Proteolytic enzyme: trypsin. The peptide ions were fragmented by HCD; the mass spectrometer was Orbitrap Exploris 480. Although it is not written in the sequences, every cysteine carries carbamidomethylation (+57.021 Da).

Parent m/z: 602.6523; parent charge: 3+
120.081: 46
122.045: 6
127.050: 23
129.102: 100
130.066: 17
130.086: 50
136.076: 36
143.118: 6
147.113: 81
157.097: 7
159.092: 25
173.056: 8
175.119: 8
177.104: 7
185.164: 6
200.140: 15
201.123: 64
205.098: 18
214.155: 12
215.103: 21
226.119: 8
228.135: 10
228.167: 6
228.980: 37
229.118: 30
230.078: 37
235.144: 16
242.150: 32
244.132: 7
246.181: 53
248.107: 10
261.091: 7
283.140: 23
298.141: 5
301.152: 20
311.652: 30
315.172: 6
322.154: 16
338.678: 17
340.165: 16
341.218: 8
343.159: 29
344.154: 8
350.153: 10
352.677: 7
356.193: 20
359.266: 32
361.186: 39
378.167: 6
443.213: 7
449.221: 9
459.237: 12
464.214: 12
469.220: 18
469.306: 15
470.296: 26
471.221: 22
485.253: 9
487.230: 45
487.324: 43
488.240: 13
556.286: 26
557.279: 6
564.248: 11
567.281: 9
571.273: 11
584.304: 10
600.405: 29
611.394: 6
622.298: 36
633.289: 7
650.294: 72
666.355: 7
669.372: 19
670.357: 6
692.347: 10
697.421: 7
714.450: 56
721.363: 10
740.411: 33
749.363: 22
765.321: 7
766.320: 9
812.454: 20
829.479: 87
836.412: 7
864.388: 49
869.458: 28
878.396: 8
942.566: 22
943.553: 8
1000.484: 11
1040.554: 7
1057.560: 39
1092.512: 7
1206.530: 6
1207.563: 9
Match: GDKWYVDLDNIQIVK (prob. 0.99)
Mods: none
Precursor error: -0.5 ppm
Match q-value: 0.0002
Neutral mass: 1804.935 Da
Order not fixed by the main ion series: G1-D2
Assigned peaks:
- 129.102: y1-H2O
- 130.086: y1-NH3
- 136.076: imm Y
- 147.113: y1
- 159.092: imm W
- 173.056: b2
- 200.140: int NI-CO
- 201.123: int DL-CO
- 214.155: int IQ-CO
- 215.103: int VD
- 228.135: int NI
- 229.118: int DL
- 230.078: int DN
- 242.150: int IQ
- 246.181: y2
- 283.140: b3-H2O
- 301.152: b3
- 322.154: int WY-CO
- 341.218: int QIV
- 343.159: int LDN
- 350.153: int WY
- 356.193: int NIQ
- 359.266: y3
- 378.167: int YVD
- 443.213: int VDLD
- 449.221: int WYV
- 459.237: a4
- 469.220: b4-H2O
- 470.296: y4-NH3
- 471.221: int DNIQ
- 487.230: b4
- 487.324: y4
- 564.248: int WYVD
- 600.405: y5
- 622.298: a5
- 650.294: b5
- 697.421: y6-NH3
- 714.450: y6
- 721.363: a6
- 749.363: b6
- 812.454: y7-NH3
- 829.479: y7
- 864.388: b7
- 942.566: y8
- 1040.554: y9-NH3
Likely interfering peptide: FGMEALAFYR/2 at m/z 602.79, with y1 175.119, b2 205.098, y3 485.253, y4 556.286, y5 669.372, y6 740.411, y7 869.458